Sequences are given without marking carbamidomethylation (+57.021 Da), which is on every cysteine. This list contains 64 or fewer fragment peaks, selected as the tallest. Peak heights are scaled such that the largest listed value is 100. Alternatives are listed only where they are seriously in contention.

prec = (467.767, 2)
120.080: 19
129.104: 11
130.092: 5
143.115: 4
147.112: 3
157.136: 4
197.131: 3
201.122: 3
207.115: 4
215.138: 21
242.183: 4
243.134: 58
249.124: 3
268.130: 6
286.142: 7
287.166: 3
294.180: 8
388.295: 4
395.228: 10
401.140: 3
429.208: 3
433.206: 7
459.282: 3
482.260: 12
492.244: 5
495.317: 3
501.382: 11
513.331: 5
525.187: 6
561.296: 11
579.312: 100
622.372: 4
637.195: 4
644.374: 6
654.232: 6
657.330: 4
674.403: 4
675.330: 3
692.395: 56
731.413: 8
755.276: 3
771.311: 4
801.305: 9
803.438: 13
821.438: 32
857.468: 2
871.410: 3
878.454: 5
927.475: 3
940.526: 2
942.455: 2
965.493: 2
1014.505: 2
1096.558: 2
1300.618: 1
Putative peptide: IEIPSTFK, probability 99%
Modifications: none
Calculated mass: 933.5171 Da
Backbone bonds with an ion: 7 of 7
Ions assigned: 120.080 (imm F), 129.104 (y1-H2O), 147.112 (y1), 215.138 (a2), 243.134 (b2), 249.124 (TF internal), 294.180 (y2), 395.228 (y3), 433.206 (PSTF internal), 482.260 (y4), 561.296 (y5-H2O), 579.312 (y5), 692.395 (y6), 821.438 (y7)

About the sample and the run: The specimen is from Cyprinus carpio. Mucus solubilized in urea/thiourea/CHAPS lysis buffer, sonicated; 1D SDS-PAGE, silver staining, in-gel trypsin digestion; nano-LC on a 25 cm PepMap C18 column, TripleTOF 5600+ with IDA library runs and SWATH quantification. The sample: material: skin mucus; treatment: non-exposed control; group: non-exposed control. Peptides were produced with trypsin as the protease. Instrument of acquisition: TripleTOF 5600.